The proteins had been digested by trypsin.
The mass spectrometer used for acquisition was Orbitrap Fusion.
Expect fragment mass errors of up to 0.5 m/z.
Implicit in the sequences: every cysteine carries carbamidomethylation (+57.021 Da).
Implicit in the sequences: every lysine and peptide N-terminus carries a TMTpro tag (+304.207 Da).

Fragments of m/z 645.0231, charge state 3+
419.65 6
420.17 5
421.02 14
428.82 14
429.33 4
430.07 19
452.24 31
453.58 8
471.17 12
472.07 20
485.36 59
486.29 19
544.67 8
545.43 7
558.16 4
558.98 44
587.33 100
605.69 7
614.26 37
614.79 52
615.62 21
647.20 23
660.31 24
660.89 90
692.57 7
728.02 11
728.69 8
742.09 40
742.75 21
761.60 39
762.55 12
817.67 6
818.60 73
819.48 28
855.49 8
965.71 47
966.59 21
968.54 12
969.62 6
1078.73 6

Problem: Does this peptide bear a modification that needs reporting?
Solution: No, none to report.

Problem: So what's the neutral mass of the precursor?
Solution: By the relation M = (m/z − 1.00728) × 3, M is 1932.047 Da.

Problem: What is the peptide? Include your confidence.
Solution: YHSYIFGFYK
P(correct): 0.99

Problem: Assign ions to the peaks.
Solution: {"605.69": "b2", "614.79": "y2", "615.62": "y2 isotope", "660.31": "b8²⁺", "692.57": "b3", "742.09": "b9²⁺", "761.60": "y3", "762.55": "y3 isotope", "818.60": "y4", "819.48": "y4 isotope", "855.49": "b4", "965.71": "y5", "966.59": "y5 isotope", "968.54": "b5", "969.62": "b5 isotope", "1078.73": "y6"}

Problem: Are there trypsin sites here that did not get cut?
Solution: None were missed.

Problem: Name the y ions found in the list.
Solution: y2, y3, y4, y5 and y6.